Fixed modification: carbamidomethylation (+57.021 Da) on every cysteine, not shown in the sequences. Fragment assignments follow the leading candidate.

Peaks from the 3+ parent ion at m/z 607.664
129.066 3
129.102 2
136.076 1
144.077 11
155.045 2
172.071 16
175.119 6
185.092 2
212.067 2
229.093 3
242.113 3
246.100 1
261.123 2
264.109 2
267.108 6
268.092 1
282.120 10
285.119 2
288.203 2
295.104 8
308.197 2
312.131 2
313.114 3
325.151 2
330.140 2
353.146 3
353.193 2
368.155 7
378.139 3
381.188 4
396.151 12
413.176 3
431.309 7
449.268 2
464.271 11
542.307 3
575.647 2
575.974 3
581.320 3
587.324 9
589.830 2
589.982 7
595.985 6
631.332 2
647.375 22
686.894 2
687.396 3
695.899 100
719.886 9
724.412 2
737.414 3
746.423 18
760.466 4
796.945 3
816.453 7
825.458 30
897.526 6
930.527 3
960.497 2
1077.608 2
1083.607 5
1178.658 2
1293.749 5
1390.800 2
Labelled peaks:
695.899  y11^2+
825.458  y14^2+
647.375  y5
746.423  y12^2+
172.071  b1
144.077  a1
431.309  y3
816.453  y14-18^2+
897.526  y7
175.119  y1
1083.607  y8
1293.749  y10
760.466  y6
413.176  b4-18
313.114  b3-17
687.396  y11-17^2+
737.414  y12-18^2+
542.307  y8^2+
796.945  y13^2+
229.093  b2
308.197  int. PPI
212.067  b2-17
1390.800  y11
312.131  b3-18
686.894  y11-18^2+
631.332  int. PPIWH
449.268  y7^2+
330.140  b3
Best candidate: (carb)-QGTTPPIWHLTDKKR
Reliability: likely

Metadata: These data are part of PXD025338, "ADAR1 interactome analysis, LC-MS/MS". Species of origin: Homo sapiens. Transduced HEK-293T cells lysed in 1% NP-40; anti-FLAG or anti-MYC immunoprecipitation, urea wash and 8 M urea elution; LC-MS/MS on Q Exactive, searched as human isoforms database. Sample conditions: strain: HEK-293T; material: cells. Enzyme used for proteolysis: trypsin. Fragmentation was carried out by HCD, with Q Exactive as the instrument.